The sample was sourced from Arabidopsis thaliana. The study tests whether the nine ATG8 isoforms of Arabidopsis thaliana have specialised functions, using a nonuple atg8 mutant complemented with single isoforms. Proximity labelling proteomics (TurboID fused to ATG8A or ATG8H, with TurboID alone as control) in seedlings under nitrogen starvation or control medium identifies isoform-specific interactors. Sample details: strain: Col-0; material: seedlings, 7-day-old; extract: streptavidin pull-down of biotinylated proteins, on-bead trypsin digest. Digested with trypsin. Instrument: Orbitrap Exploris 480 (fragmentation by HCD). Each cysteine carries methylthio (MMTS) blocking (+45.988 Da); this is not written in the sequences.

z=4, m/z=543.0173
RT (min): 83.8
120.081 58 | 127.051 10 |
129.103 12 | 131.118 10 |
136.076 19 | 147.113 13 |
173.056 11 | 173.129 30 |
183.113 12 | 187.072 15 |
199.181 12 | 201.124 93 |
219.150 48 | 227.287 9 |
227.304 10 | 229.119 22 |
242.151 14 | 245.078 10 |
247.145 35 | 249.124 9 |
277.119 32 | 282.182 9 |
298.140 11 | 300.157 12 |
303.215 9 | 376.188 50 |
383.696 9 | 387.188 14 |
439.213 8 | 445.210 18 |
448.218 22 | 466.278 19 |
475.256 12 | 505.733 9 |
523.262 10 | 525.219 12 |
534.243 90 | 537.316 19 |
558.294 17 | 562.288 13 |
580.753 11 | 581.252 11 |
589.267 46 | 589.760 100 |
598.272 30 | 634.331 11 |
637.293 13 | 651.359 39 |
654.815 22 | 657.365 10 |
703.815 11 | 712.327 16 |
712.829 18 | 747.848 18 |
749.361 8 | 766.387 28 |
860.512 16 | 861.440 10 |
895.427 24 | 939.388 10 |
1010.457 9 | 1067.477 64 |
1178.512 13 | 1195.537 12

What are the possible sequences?
- VFEVSLADLQGDEDNAYRK (99%)

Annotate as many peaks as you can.
| m/z | ion |
|---|---|
| 147.113 | y1 |
| 303.215 | y2 |
| 466.278 | y3 |
| 537.316 | y4 |
| 651.359 | y5 |
| 766.387 | y6 |
| 383.696 | y6^2+ |
| 895.427 | y7 |
| 448.218 | y7^2+ |
| 1010.457 | y8 |
| 505.733 | y8^2+ |
| 1067.477 | y9 |
| 534.243 | y9^2+ |
| 1195.537 | y10 |
| 598.272 | y10^2+ |
| 654.815 | y11^2+ |
| 712.327 | y12^2+ |
| 747.848 | y13^2+ |
| 247.145 | b2 |
| 376.188 | b3 |
| 475.256 | b4 |
| 562.288 | b5 |
| 861.440 | b8 |
| 129.103 | y1-18 |
| 634.331 | y5-17 |
| 749.361 | y6-17 |
| 439.213 | y7-18^2+ |
| 1178.512 | y10-17 |
| 589.267 | y10-18^2+ |
| 589.760 | y10-17^2+ |
| 703.815 | y12-17^2+ |
| 657.365 | b6-18 |
| 219.150 | a2 |
| 173.056 | int(GD) |
| 173.129 | int(SL-28) |
| 183.113 | int(SL-18) |
| 187.072 | int(AD) |
| 201.124 | int(SL) |
| 229.119 | int(EV) |
| 242.151 | int(LQ) |
| 245.078 | int(DE) |
| 249.124 | int(FE-28) |
| 277.119 | int(FE) |
| 300.157 | int(LAD) |
| 387.188 | int(SLAD) |
| 120.081 | imm F |
| 136.076 | imm Y |
| 712.829 | y12^2+ isotope |